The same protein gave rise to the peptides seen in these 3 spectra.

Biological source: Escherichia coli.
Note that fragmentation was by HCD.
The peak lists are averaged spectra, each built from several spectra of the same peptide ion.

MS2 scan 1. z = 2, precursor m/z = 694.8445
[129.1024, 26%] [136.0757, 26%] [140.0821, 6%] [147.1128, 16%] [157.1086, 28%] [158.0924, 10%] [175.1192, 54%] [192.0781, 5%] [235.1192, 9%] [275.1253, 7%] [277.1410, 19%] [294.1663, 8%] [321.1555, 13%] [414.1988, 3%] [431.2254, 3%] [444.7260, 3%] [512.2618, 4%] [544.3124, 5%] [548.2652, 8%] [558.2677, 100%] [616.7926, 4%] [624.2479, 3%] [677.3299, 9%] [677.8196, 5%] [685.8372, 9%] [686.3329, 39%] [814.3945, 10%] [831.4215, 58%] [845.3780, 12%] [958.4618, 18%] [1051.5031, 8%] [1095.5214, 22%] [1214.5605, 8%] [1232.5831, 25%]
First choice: RHHITADGYYR
Estimated confidence: near certain, 99%
Identified fragments: 558.27 (y4), 831.42 (b7), 175.12 (y1), 686.33 (precursor-NH3²⁺), 157.11 (y1-H2O), 136.08 (imm(Y)), 1232.58 (y10), 1095.52 (y9), 277.14 (b2-NH3), 958.46 (y8), 321.16 (y2-NH3), 845.38 (y7), 814.39 (b7-NH3), 158.09 (y1-NH3), 685.84 (precursor-H2O²⁺), 294.17 (b2), 1051.50 (b9), 1214.56 (b10), 548.27 (y9²⁺), 275.13 (int HH), 544.31 (b4), 616.79 (y10²⁺), 444.73 (b8²⁺), 431.23 (b3), 414.20 (b3-NH3)

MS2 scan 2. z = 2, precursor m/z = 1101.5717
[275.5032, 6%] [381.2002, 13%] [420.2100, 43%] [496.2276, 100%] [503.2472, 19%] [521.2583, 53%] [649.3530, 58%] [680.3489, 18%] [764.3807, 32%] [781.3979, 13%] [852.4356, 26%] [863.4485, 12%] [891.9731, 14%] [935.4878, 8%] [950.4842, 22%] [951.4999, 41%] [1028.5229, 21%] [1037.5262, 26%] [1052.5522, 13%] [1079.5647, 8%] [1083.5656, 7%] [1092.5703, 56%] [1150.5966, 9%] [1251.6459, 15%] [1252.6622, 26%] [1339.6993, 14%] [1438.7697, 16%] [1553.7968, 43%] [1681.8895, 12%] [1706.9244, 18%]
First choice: RSHDALTAVTSLSVDKTSGEK
Estimated confidence: near certain, 99%
Identified fragments: 496.23 (b4), 649.35 (y6), 1092.57 (precursor-H2O²⁺), 521.26 (y5), 1553.80 (b15), 420.21 (y4), 951.50 (b9), 764.38 (y7), 852.44 (b8), 1252.66 (b12), 950.48 (y9), 1028.52 (b20²⁺), 503.25 (y5-H2O), 680.35 (b6), 1706.92 (y17), 1438.77 (b14), 1251.65 (y12), 891.97 (b17²⁺), 1339.70 (b13), 781.40 (b7), 1052.55 (b10), 381.20 (b3), 1681.89 (b16), 863.45 (y8), 1150.60 (y11), 935.49 (b18²⁺)

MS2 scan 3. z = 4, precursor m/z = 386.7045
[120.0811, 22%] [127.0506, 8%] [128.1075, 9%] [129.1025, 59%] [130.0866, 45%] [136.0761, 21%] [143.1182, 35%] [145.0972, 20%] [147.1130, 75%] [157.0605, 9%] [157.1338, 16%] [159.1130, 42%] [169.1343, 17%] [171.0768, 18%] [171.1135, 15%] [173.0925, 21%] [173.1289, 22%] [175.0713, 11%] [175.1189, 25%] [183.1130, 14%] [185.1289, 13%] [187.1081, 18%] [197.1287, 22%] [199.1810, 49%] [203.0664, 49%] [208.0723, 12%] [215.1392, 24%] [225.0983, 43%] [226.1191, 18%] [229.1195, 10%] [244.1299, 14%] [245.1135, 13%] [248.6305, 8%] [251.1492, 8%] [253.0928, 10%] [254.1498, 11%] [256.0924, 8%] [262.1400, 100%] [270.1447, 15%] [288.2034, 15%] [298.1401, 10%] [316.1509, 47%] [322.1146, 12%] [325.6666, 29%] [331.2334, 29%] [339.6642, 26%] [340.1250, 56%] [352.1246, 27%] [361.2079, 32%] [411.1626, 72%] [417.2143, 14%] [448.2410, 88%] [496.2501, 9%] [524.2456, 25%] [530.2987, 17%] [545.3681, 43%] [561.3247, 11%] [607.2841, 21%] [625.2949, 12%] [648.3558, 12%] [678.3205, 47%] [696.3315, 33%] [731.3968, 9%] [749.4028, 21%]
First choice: SHDALTAVTSLSVDK
Estimated confidence: near certain, 99%
Identified fragments: 262.14 (y2), 448.24 (y4), 147.11 (y1), 411.16 (b4), 129.10 (y1-H2O), 340.13 (b3), 678.32 (b7-H2O), 130.09 (y1-NH3), 225.10 (b2), 159.11 (int SV-CO), 143.12 (int AV-CO), 696.33 (b7), 361.21 (y3), 339.66 (b7-H2O²⁺), 524.25 (b5), 215.14 (int LT), 197.13 (int LT-H2O), 749.40 (y7), 607.28 (b6-H2O), 173.09 (int TA), 145.10 (int TA-CO), 187.11 (int SV), 157.13 (int AL-CO), 171.11 (int AV), 244.13 (y2-H2O), 245.11 (y2-NH3), 185.13 (int AL), 648.36 (y6), 322.11 (b3-H2O), 625.29 (b6), 561.32 (y5), 253.09 (int HD), 731.40 (y7-H2O), 496.25 (a5)

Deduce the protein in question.
Large ribosomal subunit protein bL32 (rpmF, P0A7N4).

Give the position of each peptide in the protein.
RSHDALTAVTSLSVDKTSGEK (17-37), SHDALTAVTSLSVDK (18-32), RHHITADGYYR (40-50).

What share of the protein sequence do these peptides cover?
Together they cover 32 out of 57 residues (56%).